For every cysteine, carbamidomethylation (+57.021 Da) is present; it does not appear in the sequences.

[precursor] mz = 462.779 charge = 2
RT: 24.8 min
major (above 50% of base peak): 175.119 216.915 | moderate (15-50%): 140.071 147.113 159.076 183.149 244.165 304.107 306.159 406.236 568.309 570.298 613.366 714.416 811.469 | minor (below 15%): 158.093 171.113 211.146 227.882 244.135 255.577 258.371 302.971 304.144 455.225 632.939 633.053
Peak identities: y1 +K at 147.11 | y2 +P at 244.17 | y6 at 613.37 | y7 +T at 714.42 | y8 +P at 811.47 | y8++ at 406.24 | b2 +LP at 211.15 | b6 at 568.31 | a2 at 183.15 | internal-PTGQA at 455.23
Candidates, best first:
#1 LPTGQALPK, probability 0.99
Modified residues: none
Molecular formula: C42H73N11O12
Calculated monoisotopic mass: 923.5440 Da
Backbone bonds with an ion: 6 of 8
Source protein: Agrin (AGRN, A0A3Q1LTY7)
Position in protein: 2022-2030
Protein's organism: Bos taurus
Order taken from the database: G4-A6

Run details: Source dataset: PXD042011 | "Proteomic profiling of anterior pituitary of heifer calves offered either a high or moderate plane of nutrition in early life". This one is from Bos taurus. Sample details: material: anterior pituitary; time: 21 weeks of age. The enzyme used for digestion was trypsin. Spectra were acquired by HCD fragmentation; the instrument was Q Exactive HF.